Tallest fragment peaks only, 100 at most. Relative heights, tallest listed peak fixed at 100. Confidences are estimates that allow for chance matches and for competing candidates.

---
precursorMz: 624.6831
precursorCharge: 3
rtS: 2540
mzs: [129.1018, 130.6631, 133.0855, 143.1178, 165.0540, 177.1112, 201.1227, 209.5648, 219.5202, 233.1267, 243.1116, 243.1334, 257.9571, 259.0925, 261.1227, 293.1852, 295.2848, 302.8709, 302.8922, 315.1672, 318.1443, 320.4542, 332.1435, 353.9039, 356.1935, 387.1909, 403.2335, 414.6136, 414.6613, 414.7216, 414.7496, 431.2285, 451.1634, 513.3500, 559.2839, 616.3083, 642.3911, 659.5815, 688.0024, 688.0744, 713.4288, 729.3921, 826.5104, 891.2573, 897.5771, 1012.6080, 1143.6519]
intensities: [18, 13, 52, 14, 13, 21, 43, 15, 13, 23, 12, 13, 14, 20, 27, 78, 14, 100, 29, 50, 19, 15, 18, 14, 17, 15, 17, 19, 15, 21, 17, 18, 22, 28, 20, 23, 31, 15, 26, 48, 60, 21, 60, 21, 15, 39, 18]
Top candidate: [+26.0157]-YAGLQGLMSVLAEIRPK, probability 90%
Monoisotopic mass: 1871.0339 Da
Matched intensity: 37%
Cleavages seen: 11 of 16
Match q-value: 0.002
From protein: Glycogen debranching enzyme (Agl, F8VPN4)
Observed mass: 1871.027 Da
Residues whose order the peaks leave open: Y1-A2, S9-V10, I14-K17
Marked peaks: 826.5104 is y7+, 713.4288 is y6+, 1012.6080 is y9+, 642.3911 is y5+, 513.3500 is y4+, 261.1227 is b2+, 616.3083 is b6+, 233.1267 is a2+, 729.3921 is b7+, 559.2839 is b5+, 318.1443 is b3+, 129.1018 is y1-H2O+, 431.2285 is b4+, 1143.6519 is y10+, 403.2335 is a4+, 356.1935 is int(GLQG), 243.1116 is b2-H2O+

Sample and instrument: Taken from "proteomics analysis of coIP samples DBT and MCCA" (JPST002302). The sample analysed here came from Mus musculus. Sample details: treatment: anti-MCCA antibody pull-down. Protease for the digest: trypsin. Spectra from Q Exactive, fragmentation method HCD.